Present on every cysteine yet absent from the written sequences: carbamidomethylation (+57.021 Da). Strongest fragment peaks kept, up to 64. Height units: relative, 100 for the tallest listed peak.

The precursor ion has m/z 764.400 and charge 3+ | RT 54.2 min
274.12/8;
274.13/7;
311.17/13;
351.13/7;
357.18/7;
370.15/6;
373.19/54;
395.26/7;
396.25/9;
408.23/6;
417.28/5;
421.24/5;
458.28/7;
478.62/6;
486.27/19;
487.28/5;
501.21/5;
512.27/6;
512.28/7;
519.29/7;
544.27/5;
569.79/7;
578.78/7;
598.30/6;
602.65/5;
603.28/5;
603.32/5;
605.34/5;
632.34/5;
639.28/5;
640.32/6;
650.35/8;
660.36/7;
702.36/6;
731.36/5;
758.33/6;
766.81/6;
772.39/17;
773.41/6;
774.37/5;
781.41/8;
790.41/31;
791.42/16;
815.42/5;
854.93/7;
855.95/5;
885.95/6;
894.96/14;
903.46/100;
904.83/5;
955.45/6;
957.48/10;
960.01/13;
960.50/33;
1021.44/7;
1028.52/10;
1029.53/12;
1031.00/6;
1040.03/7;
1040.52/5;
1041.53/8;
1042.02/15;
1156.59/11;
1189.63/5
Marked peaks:
int IC: 274.12
int PVN: 311.17
b3: 373.19
b4: 486.27
y4: 512.28
y11-H2O++: 569.79
int PEPVNL: 650.35
y15-H2O++: 781.41
y15++: 790.41
b7-H2O: 791.42
y16++: 854.93
y17-NH3++: 894.96
y17++: 903.46
y9: 957.48
y18++: 960.01
y10: 1028.52
y19-H2O++: 1031.00
y19++: 1040.03
y11: 1156.59
Peptide call: VICLPEPVNLQASVTASHDLK
Assignment confidence: 90%
Other possibilities: nothing close
Mods: only the fixed ones; Elemental formula: C100H167N27O32S; Theoretical neutral mass: 2290.1991 Da; Explained intensity: 52%; Observed mass: 2290.178 Da; Residues the ladder does not order: V1-I2, P7-L10, S13-S17, H18-K21

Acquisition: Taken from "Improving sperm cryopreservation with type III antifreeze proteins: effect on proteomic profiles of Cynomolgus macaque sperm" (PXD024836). Conditions of this sample: organism: Macaca fascicularis; material: sperm. Enzyme: trypsin. The data come from timsTOF Pro.